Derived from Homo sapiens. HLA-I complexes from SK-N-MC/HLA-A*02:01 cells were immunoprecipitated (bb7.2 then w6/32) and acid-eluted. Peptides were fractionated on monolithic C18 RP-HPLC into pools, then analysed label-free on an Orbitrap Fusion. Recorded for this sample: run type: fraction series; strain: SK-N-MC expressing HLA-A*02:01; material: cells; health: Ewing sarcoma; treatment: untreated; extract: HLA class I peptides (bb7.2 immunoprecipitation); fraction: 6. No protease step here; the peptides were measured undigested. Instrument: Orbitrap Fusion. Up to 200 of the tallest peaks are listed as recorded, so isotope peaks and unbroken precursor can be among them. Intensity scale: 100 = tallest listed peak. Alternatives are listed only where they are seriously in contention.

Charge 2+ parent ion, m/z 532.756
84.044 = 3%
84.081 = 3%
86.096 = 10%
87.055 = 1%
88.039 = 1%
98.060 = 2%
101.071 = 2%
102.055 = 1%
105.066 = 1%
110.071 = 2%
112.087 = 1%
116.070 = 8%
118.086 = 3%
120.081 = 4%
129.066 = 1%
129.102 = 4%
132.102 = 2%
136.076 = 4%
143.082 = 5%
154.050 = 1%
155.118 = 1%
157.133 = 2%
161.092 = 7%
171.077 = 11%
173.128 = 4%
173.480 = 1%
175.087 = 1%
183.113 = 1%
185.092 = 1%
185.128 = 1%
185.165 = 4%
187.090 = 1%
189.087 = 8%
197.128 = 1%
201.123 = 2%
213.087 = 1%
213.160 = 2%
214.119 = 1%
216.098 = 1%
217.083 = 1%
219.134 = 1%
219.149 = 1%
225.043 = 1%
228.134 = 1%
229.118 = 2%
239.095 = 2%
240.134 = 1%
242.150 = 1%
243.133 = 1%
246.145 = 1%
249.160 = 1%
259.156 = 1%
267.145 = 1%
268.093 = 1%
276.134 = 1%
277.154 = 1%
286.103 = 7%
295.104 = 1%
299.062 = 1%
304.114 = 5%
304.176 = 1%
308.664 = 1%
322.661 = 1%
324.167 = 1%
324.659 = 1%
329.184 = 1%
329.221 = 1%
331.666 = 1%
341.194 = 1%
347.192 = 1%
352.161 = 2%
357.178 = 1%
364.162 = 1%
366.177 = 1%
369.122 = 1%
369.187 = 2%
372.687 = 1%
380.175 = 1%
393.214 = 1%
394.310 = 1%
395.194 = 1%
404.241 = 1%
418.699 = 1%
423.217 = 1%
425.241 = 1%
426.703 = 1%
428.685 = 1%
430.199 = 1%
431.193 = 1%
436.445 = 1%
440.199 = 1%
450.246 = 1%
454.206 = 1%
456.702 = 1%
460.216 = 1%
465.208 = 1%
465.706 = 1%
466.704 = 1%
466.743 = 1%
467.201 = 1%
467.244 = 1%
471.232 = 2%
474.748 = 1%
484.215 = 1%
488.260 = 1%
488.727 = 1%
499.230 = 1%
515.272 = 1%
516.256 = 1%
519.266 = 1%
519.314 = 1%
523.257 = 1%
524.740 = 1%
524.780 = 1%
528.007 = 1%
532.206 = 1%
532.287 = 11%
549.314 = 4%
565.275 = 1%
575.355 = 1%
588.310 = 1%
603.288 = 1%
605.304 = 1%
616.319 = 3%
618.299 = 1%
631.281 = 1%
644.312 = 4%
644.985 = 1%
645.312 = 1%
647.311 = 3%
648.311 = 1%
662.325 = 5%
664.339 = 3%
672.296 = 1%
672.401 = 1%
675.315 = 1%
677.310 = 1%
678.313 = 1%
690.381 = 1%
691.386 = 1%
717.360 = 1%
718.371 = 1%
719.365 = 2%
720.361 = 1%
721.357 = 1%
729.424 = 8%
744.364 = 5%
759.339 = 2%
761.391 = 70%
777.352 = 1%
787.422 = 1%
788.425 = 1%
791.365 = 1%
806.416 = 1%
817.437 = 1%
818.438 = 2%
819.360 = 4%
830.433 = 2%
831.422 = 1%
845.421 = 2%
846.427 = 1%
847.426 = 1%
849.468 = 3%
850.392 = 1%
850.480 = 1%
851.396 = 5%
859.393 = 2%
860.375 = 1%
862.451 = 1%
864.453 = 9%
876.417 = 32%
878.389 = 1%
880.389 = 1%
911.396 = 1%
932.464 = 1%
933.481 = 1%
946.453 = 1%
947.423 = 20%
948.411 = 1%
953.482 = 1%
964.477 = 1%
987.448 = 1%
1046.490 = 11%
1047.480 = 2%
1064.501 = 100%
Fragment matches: 118.09: y1+; 246.15: y2+; 393.21: y3+; 549.31: y4+; 664.34: y5+; 761.39: y6+; 876.42: y7+; 189.09: b2+; 304.11: b3+; 672.30: b6+; 819.36: b7+; 947.42: b8+; 228.13: y2-H2O+; 229.12: y2-NH3+; 647.31: y5-NH3+; 744.36: y6-NH3+; 372.69: y6-NH3++; 859.39: y7-NH3+; 430.20: y7-NH3++; 171.08: b2-H2O+; 286.10: b3-H2O+; 465.21: b8-H2O++; 465.71: b8-NH3++; 161.09: a2+; 791.37: a7+; 1064.50: precursor+; 185.09: DP-CO internal; 213.09: DP internal; 217.08: TD internal; 276.13: FQ internal; 304.18: RF internal; 369.19: PDR internal; 484.22: DPDR internal; 516.26: PDRF internal; 644.31: PDRFQ internal; 84.04: imm. Q-NH3; 88.04: imm. D; 101.07: imm. Q; 112.09: imm. R-NH3; 120.08: imm. F; 645.31: PDRFQ internal 13C; 648.31: y5-NH3+ 13C
Top candidate: STDPDRFQV
Certainty: 99%
Theoretical neutral mass: 1063.4934 Da
Bonds covered: 7 of 8
Residues the ladder does not order: S1-T2